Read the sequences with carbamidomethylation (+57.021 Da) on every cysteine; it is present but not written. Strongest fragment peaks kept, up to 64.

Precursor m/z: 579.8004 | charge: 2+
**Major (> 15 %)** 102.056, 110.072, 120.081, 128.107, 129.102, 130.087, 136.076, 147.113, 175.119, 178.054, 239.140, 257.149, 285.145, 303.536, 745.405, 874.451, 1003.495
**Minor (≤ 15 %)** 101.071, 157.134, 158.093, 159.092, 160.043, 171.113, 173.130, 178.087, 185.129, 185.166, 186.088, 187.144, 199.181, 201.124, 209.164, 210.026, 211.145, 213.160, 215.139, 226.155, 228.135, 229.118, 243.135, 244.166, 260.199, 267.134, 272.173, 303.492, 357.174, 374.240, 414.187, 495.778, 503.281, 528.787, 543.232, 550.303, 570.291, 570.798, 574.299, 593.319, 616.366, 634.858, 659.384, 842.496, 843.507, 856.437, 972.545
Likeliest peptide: [Acetyl]-LEEELENLK
Confidence: 80%
Runners-up: nothing close
Fragment matches: 147.113 = y1, 260.199 = y2, 374.240 = y3, 503.281 = y4, 616.366 = y5, 745.405 = y6, 874.451 = y7, 1003.495 = y8, 285.145 = b2, 414.187 = b3, 543.232 = b4, 129.102 = y1-H2O, 130.087 = y1-NH3, 856.437 = y7-H2O, 267.134 = b2-H2O, 128.107 = a1, 257.149 = a2, 570.798 = precursor-H2O++, 357.174 = int LEN, 102.056 = immonium E

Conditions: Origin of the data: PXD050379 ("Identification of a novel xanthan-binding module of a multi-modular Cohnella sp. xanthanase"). Taxon: Cohnella sp. Experimental condition: strain: 56 VKM B-36720; genome: JAZDQE000000000; material: culture supernatant (secretome); extract: in-gel tryptic digest. enzyme=trypsin. Which instrument and fragmentation? Q Exactive HF and HCD.